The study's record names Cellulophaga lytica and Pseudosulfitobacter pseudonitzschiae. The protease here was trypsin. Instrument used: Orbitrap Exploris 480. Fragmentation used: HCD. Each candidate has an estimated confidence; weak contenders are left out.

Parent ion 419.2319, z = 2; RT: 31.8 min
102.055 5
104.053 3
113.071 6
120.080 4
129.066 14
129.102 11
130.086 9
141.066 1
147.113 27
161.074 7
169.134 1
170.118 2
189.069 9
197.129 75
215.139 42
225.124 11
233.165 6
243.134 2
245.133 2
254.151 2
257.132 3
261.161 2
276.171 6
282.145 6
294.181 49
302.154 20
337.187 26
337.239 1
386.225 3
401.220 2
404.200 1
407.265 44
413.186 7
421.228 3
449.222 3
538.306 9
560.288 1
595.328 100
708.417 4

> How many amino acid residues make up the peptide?
The peptide has 7 residues.

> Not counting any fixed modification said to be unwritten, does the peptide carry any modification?
The answer is no.

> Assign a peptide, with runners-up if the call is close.
* EIGMLFK [99%]

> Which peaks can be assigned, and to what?
  595.328 y5
  294.181 y2
  407.265 y3
  215.139 a2
  147.113 y1
  302.154 int IGM
  129.102 y1-H2O
  225.124 b2-H2O
  130.086 y1-NH3
  538.306 y4
  189.069 int GM
  161.074 int GM-CO
  413.186 b4-H2O
  233.165 int LF-CO
  276.171 y2-H2O
  282.145 b3-H2O
  102.055 a1
  120.080 Imm-F
  708.417 y6
  449.222 int GMLF
  104.053 Imm-M
  261.161 int LF
  243.134 b2
  245.133 int ML

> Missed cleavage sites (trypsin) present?
None present.

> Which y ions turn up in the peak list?
y1, y2, y3, y4, y5 and y6.

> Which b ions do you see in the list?
b2.

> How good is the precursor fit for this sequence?
The calculated value is m/z 419.2306, and the resulting error is +3.1 ppm.